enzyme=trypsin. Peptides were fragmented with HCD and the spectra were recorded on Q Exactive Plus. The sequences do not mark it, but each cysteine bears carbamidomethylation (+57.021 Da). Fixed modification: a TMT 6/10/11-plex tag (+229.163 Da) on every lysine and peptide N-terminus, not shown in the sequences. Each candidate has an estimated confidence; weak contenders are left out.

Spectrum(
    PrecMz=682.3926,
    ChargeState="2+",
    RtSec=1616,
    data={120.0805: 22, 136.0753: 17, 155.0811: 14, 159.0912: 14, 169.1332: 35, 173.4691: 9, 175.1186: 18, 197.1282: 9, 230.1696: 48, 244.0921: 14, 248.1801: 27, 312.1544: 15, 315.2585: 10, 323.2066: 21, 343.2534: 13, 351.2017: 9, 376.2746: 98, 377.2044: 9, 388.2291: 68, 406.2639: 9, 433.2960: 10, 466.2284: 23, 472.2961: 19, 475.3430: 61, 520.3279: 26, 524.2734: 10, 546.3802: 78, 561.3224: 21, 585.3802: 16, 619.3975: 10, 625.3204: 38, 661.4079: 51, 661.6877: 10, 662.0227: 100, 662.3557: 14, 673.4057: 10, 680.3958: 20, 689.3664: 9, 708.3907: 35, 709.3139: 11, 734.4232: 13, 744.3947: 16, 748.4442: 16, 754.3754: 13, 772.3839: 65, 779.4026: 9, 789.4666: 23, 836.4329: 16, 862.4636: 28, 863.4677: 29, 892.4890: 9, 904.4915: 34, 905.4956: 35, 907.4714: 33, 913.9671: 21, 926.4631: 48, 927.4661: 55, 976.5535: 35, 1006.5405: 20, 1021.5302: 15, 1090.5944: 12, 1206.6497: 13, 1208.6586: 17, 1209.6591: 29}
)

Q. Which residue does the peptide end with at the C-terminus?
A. That is arginine (R).

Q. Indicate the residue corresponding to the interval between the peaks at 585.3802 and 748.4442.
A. A difference of 163.0640 is observed; it matches tyrosine (Y), residue mass 163.0633.

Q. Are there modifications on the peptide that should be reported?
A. None to report.

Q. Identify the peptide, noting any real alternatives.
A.
#1 IEIYIDGGVR, 0.99

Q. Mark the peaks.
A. {"imm. Y": 136.0753, "y_1": 175.1186, "whole tag": 230.1696, "a_1": 315.2585, "b_1": 343.2534, "y_4": 388.2291, "b_2": 472.2961, "b_3": 585.3802, "b_4": 748.4442, "y_7": 779.4026, "y_8": 892.4890, "b_6": 976.5535, "y_9": 1021.5302, "b_8": 1090.5944}